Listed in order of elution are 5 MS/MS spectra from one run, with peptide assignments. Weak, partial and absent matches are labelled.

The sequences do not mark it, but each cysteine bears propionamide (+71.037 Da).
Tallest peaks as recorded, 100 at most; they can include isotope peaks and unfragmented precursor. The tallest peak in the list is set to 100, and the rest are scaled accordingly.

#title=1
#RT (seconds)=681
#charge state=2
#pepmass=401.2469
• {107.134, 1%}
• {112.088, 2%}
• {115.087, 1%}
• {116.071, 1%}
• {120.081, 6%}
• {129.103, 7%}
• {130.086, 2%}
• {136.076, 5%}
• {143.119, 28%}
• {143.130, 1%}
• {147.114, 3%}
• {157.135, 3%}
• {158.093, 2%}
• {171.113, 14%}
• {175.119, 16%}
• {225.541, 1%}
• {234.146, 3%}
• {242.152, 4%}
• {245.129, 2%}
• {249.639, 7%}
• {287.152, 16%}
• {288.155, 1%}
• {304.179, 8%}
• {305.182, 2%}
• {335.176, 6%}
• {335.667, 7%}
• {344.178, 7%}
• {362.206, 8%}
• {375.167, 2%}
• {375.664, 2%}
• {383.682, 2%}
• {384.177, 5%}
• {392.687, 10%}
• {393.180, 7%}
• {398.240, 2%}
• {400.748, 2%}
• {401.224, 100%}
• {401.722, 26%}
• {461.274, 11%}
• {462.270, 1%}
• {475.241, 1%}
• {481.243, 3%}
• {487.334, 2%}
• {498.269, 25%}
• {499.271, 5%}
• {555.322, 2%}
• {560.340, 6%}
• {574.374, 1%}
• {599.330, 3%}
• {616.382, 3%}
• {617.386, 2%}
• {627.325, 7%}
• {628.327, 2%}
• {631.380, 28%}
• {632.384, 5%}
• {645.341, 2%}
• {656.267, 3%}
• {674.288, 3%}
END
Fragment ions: -
Leading candidate: no peptide assigned

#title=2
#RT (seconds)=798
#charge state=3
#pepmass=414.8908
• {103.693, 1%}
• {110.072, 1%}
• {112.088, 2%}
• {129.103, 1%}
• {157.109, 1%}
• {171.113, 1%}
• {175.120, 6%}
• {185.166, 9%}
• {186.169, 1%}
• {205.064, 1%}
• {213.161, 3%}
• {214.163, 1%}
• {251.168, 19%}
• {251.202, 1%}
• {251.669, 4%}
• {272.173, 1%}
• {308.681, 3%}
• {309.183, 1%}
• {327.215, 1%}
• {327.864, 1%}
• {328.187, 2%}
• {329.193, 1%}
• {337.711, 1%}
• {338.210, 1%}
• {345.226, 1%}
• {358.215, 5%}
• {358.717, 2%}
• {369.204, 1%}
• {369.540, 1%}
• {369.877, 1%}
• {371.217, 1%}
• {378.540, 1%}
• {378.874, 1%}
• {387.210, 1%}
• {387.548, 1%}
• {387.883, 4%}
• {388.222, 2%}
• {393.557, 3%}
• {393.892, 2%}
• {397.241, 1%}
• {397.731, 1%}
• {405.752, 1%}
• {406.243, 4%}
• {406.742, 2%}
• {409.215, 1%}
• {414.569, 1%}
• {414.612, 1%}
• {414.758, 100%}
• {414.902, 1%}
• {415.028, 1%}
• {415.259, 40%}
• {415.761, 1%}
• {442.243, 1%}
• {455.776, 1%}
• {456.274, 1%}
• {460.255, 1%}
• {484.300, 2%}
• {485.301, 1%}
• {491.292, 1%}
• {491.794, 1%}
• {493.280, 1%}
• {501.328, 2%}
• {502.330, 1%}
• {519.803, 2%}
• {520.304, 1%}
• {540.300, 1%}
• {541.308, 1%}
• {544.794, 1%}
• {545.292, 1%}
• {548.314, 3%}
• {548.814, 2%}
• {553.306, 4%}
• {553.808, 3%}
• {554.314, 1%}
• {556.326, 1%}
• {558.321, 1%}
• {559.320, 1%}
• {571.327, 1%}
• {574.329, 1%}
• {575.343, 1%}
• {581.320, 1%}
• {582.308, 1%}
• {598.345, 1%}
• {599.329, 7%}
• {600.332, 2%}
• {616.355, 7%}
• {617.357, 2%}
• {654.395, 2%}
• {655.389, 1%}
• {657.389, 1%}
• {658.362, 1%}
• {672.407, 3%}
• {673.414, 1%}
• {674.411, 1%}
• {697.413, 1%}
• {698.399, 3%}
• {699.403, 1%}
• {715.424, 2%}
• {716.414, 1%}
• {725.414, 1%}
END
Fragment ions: -
Leading candidate: unassigned

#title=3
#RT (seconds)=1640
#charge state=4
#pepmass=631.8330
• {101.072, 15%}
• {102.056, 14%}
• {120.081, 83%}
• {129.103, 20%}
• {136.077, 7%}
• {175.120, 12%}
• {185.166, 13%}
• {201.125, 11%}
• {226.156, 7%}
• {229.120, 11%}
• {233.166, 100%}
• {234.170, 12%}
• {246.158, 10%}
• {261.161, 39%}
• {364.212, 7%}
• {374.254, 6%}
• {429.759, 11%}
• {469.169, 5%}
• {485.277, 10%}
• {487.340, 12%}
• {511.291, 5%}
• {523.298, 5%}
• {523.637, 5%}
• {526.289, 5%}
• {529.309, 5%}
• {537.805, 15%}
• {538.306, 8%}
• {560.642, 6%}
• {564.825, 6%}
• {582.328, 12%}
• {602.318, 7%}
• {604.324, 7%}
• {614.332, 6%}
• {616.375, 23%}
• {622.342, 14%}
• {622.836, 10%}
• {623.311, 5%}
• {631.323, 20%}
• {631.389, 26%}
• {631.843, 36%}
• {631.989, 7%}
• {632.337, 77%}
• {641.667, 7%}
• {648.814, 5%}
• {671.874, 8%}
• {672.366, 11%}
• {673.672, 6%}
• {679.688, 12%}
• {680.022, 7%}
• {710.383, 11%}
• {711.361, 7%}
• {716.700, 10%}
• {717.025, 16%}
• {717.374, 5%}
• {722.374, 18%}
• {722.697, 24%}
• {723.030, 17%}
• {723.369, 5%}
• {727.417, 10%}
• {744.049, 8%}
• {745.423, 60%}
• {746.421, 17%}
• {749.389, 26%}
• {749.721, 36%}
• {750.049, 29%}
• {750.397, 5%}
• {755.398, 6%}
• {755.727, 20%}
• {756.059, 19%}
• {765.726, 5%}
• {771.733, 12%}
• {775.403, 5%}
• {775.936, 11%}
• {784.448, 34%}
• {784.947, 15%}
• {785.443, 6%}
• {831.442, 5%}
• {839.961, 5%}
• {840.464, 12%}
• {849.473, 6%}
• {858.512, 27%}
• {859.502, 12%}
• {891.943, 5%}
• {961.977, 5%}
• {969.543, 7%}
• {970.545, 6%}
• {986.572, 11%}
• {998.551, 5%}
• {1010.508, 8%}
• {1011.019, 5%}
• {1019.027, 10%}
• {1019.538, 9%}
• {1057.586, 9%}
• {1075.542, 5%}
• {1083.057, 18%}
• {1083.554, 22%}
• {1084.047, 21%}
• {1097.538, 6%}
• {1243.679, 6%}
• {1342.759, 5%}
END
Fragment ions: -
Leading candidate: unknown

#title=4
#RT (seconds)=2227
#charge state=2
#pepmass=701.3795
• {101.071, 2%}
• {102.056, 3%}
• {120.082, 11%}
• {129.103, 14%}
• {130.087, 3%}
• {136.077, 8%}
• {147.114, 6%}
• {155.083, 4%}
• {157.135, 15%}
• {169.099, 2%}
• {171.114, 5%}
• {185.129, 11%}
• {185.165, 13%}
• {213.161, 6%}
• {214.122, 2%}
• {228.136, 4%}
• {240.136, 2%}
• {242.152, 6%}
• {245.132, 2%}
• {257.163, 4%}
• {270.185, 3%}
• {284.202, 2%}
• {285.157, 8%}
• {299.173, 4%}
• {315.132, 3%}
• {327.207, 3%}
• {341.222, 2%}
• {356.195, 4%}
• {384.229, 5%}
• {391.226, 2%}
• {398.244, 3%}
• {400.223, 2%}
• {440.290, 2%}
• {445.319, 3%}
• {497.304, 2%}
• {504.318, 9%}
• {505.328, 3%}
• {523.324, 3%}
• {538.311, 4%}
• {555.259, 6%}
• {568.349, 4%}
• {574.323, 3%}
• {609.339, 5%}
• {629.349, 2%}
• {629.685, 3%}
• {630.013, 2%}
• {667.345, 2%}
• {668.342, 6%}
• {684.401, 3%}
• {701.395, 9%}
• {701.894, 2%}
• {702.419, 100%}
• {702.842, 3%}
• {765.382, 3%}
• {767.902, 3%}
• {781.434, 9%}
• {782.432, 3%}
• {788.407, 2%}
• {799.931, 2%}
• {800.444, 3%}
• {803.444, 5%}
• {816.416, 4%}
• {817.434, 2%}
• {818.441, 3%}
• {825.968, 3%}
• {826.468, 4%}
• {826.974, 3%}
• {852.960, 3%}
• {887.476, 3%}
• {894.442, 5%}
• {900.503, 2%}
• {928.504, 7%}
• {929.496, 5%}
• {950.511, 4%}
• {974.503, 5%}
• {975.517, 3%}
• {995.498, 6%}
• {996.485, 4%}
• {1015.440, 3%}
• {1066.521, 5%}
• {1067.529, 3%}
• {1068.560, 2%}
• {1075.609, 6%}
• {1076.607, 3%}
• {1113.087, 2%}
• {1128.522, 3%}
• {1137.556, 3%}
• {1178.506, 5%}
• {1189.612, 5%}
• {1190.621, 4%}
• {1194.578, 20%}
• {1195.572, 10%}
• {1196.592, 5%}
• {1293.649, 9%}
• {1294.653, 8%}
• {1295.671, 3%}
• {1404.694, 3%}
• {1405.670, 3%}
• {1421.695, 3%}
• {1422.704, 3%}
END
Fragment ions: 120.082 immonium F | 129.103 y1-H2O | 130.087 y1-NH3 | 136.077 immonium Y | 147.114 y1 | 185.165 a2 | 213.161 b2 | 327.207 b3 | 538.311 y4 | 788.407 y6 | 887.476 y7 | 974.503 y8 | 1189.612 y10 | 1190.621 y10 M+1
Leading candidate: VLNTSVSYFLMK
Reliability: 0.90
Monoisotopic mass: 1400.7374 Da; Mass error: +5.0 ppm; Intensity explained: 16%; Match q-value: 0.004
Probably co-isolated: LAGGVAVIQVGAATETEMKEK, charge 3, m/z 701.38; its peaks: 185.129 b2 | 242.152 b3 | 299.173 b4 | 398.244 b5 | 568.349 b7 | 765.382 y6 | 1066.521 y9 | 1137.556 y10 | 1194.578 y11 | 1293.649 y12

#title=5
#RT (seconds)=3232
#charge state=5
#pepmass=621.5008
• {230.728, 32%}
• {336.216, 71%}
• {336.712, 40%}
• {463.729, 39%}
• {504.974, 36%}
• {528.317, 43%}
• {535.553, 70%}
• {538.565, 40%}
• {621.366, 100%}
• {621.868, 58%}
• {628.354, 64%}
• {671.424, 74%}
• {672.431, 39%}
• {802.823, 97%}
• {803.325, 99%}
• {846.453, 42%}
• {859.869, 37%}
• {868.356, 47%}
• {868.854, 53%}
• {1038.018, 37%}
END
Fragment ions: -
Leading candidate: not identified

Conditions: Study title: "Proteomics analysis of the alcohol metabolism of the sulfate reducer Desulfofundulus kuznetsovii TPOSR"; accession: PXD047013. The origin of the sample is Desulfofundulus sp. TPOSR. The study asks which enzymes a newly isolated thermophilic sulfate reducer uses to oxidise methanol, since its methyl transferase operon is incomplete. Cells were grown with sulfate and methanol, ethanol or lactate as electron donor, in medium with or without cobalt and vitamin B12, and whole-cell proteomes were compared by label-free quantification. For digestion, trypsin was used. For these measurements the instrument was Orbitrap Exploris 480 and fragmentation was done by HCD.